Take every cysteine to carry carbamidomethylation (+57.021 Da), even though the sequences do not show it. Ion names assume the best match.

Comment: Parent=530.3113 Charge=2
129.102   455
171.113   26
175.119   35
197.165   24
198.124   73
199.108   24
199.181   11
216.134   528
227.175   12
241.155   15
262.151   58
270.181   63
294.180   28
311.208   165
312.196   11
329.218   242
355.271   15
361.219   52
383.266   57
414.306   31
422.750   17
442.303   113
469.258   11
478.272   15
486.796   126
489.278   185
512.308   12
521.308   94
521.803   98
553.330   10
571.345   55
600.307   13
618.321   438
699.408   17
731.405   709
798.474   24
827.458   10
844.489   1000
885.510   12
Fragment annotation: 175.119 is y1, 262.151 is y2, 361.219 is y3, 489.278 is y4, 618.321 is y5, 731.405 is y6, 844.489 is y7, 422.750 is y7²⁺, 486.796 is y8²⁺, 216.134 is b2, 329.218 is b3, 442.303 is b4, 571.345 is b5, 699.408 is b6, 798.474 is b7, 885.510 is b8, 600.307 is y5-H2O, 827.458 is y7-NH3, 198.124 is b2-H2O, 199.108 is b2-NH3, 311.208 is b3-H2O, 553.330 is b5-H2O, 414.306 is a4, 521.308 is parent-H2O²⁺, 521.803 is parent-NH3²⁺, 199.181 is int(LL-CO), 227.175 is int(LL), 355.271 is int(KLL)
Assignment: SKLLEQVSR
Certainty: 0.99
Modifications: none; Chemical formula: C45H82N14O15; Precursor mass error: -0.3 ppm; Bonds covered: 8 of 8; Order not fixed by the main ion series: none

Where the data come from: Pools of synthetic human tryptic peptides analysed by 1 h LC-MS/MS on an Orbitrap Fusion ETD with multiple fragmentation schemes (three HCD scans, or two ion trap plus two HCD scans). The method of fragmentation was HCD. The peptides are synthetic standards.